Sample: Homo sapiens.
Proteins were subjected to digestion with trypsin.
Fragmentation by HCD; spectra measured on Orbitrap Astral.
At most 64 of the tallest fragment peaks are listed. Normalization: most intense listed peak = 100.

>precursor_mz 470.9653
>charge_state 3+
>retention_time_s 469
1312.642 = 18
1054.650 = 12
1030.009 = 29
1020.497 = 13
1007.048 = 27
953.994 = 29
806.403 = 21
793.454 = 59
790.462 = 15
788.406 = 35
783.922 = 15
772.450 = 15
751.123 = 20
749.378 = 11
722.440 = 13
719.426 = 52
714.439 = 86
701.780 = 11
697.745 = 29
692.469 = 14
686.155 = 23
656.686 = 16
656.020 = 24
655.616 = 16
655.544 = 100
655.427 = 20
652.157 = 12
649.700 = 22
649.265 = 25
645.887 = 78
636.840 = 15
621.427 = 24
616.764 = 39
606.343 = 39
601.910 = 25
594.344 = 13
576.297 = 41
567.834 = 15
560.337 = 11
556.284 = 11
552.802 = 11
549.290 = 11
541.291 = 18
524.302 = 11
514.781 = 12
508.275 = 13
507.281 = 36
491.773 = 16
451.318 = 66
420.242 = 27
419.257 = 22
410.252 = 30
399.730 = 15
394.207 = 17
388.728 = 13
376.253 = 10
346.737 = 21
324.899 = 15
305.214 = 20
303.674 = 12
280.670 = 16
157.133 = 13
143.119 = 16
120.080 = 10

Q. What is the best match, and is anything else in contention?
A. [+304.2071]-DSVLAGLK[+304.2071]
How sure: 99%

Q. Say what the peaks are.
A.
* 451.318 = y1
* 719.426 = b4
* 606.343 = b3
* 507.281 = b2
* 420.242 = b1
* 621.427 = y3
* 346.737 = y4++
* 305.214 = tag ion
* 790.462 = b5
* 772.450 = b5-H2O
* 692.469 = y4

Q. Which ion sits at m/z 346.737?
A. Ion y4++ is the peak at m/z 346.737: the last 4 residues (AGLK), charge 2+.

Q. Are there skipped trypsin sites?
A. No missed cleavages.

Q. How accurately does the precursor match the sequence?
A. That is an error of +0.1 ppm, since the calculated m/z is 470.9652.

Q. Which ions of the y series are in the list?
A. y1, y3 and y4.